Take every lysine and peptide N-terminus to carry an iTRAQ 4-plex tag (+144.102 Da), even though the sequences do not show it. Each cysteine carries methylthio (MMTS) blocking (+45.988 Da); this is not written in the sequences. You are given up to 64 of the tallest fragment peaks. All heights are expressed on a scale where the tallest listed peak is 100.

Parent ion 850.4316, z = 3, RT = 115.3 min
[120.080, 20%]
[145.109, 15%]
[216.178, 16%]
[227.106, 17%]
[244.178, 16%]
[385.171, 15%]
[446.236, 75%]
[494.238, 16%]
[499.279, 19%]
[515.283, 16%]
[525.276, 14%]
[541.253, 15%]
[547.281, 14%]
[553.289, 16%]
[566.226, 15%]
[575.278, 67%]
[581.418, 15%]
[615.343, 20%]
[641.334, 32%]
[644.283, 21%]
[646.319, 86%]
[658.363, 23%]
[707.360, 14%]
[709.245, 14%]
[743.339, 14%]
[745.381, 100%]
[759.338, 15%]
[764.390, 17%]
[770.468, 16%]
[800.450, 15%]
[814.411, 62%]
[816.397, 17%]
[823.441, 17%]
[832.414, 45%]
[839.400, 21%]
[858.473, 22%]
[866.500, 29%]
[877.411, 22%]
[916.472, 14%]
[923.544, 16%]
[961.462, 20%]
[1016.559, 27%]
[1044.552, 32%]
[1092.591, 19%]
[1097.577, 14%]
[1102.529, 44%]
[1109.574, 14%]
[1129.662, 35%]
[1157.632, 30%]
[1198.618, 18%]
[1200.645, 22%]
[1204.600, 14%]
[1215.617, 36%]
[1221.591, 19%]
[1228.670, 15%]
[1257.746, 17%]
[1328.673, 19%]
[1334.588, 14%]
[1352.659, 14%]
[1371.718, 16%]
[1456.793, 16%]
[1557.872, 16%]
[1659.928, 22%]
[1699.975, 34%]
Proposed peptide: VSDEAVSFNQLIGRAPTGETNAE (confidence 90%)
Modified residues: only the fixed ones | Formula: C105[13C]3H173N30[15N]O40 | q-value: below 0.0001 | Taxon: Acidithiobacillus ferrooxidans
What each peak is: [(1102.53, "y11"), (1215.62, "y12"), (1328.67, "y13"), (244.18, "b1"), (446.24, "b3"), (575.28, "b4"), (646.32, "b5"), (745.38, "b6"), (832.41, "b7"), (1221.59, "b10"), (814.41, "b7-H2O"), (961.46, "b8-H2O"), (547.28, "a4"), (385.17, "int. PTGE"), (120.08, "Imm-F"), (145.11, "intact tag")]

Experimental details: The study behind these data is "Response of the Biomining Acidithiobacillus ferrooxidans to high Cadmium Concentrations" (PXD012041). Sample source (organism): Acidithiobacillus ferrooxidans ATCC 53993. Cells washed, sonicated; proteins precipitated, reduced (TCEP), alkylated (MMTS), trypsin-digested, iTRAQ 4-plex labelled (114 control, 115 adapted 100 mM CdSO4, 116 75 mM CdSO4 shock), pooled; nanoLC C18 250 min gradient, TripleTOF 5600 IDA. Sample conditions: strain: ATCC 53993; material: cells; itraq mix: control (114), adapted to 100 mM CdSO4 (115), 60 min shock in 75 mM CdSO4 (116). Proteins were subjected to digestion with trypsin. Note that the instrument was TripleTOF 5600.